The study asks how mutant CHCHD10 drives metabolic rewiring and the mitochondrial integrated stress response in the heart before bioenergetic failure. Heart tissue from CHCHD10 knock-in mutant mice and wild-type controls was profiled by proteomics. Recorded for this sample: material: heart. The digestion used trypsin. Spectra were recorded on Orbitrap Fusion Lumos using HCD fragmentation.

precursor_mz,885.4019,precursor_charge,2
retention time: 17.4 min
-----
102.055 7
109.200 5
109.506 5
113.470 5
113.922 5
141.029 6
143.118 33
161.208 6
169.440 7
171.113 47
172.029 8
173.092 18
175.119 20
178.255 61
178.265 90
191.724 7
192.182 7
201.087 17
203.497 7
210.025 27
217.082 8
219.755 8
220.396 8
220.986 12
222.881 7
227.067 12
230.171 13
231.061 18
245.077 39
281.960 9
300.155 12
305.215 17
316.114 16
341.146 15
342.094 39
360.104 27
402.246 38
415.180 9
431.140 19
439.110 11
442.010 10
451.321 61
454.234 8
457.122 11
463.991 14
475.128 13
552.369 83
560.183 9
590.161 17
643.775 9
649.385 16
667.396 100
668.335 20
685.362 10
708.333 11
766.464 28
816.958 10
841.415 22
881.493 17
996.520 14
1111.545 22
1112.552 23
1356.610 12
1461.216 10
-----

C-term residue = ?
Lysine, symbol K.

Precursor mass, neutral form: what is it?
1768.789 Da; that is (m/z − 1.00728) times 2.

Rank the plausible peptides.
1) VAEDDEDDDVDTK(tmtpro) (prob. 0.99)

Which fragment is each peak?
y3 = 667.396, y2 = 552.369, y1 = 451.321, b2 = 171.113, int(EDD-H2O) = 342.094, a2 = 143.118, y4 = 766.464, int(EDD) = 360.104, y7 isotope = 1112.552, y7 = 1111.545, int(AEDD) = 431.140, y5 = 881.493, intact tag = 305.215, y3-H2O = 649.385, int(AED) = 316.114, y6 = 996.520, int(DDED) = 475.128, b3 = 300.155, b4 = 415.180, imm. E = 102.055